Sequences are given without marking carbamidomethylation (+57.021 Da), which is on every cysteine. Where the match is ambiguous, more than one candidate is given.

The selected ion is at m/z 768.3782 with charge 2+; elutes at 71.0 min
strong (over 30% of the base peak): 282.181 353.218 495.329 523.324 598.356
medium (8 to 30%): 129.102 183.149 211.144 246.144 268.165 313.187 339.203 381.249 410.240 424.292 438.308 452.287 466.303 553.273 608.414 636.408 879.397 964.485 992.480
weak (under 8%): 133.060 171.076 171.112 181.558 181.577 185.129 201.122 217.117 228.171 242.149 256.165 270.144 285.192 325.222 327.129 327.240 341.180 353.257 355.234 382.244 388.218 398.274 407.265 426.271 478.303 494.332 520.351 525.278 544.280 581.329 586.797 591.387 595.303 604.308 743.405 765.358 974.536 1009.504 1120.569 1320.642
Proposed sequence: (-17.03)-QREGVPDNIKSFY
Conf.: probable, 90%
Also possible: none close
Chemical formula: C69H102N18O22; Theoretical neutral mass: 1534.7416 Da; Intensity explained: 10%; Bonds covered: 6 of 12; Precursor neutral mass: 1534.742 Da
Peak identities: 544.280 -> y4, 553.273 -> b5, 765.358 -> b7, 879.397 -> b8, 992.480 -> b9, 1120.569 -> b10, 604.308 -> b11++, 595.303 -> b11-H2O++, 525.278 -> a5, 964.485 -> a9

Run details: The sample comes from Homo sapiens. Cleavage enzyme: chymotrypsin. Tandem mass spectra were obtained on Orbitrap Eclipse by means of HCD fragmentation.